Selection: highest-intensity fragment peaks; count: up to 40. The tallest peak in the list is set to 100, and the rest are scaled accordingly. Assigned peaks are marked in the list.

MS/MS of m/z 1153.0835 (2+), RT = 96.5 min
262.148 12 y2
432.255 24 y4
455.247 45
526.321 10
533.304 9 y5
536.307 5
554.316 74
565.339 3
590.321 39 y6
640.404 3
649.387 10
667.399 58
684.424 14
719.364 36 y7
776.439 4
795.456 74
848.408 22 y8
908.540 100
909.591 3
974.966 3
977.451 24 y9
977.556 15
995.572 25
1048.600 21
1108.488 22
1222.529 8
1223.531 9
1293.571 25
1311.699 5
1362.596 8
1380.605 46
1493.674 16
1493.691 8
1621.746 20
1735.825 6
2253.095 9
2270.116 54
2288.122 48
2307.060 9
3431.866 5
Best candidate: ALRDVLQLSANM(ox)EEEGTGISR 0.90
Error: +6.3 ppm; Matched intensity: 18%; Bonds covered: 7 of 20; Observed mass: 2304.152 Da; Residues the ladder does not order: A1-M12, G18-I19, S20-R21

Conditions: Proteins were digested with trypsin. For these measurements the instrument was timsTOF Pro.